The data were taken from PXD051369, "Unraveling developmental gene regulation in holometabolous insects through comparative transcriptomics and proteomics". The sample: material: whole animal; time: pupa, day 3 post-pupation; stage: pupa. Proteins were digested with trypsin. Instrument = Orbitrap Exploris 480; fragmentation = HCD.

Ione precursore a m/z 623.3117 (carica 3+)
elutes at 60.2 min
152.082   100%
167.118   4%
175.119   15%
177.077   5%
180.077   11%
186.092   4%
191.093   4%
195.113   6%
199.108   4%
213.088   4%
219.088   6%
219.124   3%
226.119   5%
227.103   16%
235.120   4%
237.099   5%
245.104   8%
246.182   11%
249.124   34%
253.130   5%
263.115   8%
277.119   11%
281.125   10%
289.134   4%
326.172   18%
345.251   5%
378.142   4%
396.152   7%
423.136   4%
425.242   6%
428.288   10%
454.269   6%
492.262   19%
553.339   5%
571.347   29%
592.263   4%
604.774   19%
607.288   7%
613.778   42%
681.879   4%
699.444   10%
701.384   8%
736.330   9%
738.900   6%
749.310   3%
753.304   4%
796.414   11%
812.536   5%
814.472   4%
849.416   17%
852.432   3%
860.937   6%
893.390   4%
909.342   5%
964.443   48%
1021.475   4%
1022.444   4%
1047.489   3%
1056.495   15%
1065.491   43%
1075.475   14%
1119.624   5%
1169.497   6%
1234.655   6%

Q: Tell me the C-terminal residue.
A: That is lysine (K).

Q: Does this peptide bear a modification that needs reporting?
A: Yes. Present: carbamidomethylation on C7.

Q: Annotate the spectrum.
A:
246.182,y2 +VK
345.251,y3 +V
571.347,y5 +PE
699.444,y6 +K
1119.624,y9 +C[Carbamidomethyl]FL
1234.655,y10 +D
681.879,y11++ +K
738.900,y12++ +N
796.414,y13++ +D
860.937,y14++ +E
277.119,b2 +FE
749.310,b6
909.342,b7 +C[Carbamidomethyl]
1169.497,b9 +FL
553.339,y5-H2O
249.124,a2
326.172,PEV internal
423.136,DC[Carbamidomethyl]F internal
425.242,PEVV internal
454.269,KPEV internal

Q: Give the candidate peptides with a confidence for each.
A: FEDNKDC[Carbamidomethyl]FLKPEVVK
Match probability: 0.99

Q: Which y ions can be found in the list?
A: y2, y3, y5, y6, y9, y10, y11, y12, y13 and y14.

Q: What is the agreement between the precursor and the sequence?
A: theoretical_mz=623.3135; error=-2.8 ppm.

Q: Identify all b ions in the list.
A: b2, b6, b7 and b9.